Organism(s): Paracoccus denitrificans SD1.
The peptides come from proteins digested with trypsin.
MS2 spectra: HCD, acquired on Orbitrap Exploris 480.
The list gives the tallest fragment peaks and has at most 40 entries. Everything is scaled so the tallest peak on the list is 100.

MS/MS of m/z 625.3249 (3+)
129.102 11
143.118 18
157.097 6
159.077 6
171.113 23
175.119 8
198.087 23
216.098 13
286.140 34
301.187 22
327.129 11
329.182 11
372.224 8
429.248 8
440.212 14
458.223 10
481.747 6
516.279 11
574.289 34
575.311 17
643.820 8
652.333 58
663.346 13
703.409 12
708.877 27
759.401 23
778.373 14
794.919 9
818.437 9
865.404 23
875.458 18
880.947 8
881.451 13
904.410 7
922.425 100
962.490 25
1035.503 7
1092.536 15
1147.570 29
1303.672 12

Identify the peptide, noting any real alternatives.
- LGDATLGVGQSGN[+0.9840]KTEVAR	99%

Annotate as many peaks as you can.
m/z 175.12: y1
m/z 575.31: y5
m/z 703.41: y6
m/z 818.44: y7
m/z 875.46: y8
m/z 962.49: y9
m/z 481.75: y9 2+
m/z 1147.57: y11
m/z 574.29: y11 2+
m/z 1303.67: y13
m/z 652.33: y13 2+
m/z 708.88: y14 2+
m/z 759.40: y15 2+
m/z 794.92: y16 2+
m/z 880.95: y18 2+
m/z 171.11: b2
m/z 286.14: b3
m/z 458.22: b5
m/z 643.82: y13-NH3 2+
m/z 440.21: b5-H2O
m/z 143.12: a2
m/z 129.10: internal GV-CO
m/z 157.10: internal GV
m/z 198.09: internal QS-H2O
m/z 216.10: internal QS
m/z 881.45: y18 2+ isotope

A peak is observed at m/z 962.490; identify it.
What appears at m/z 962.490 is y9, namely the last 9 residues (SGNKTEVAR), charge 1+.

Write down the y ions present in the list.
y1, y5, y6, y7, y8, y9, y11, y13, y14, y15, y16 and y18.

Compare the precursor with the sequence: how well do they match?
The mass error is -0.7 ppm, as the calculated m/z is 625.3253.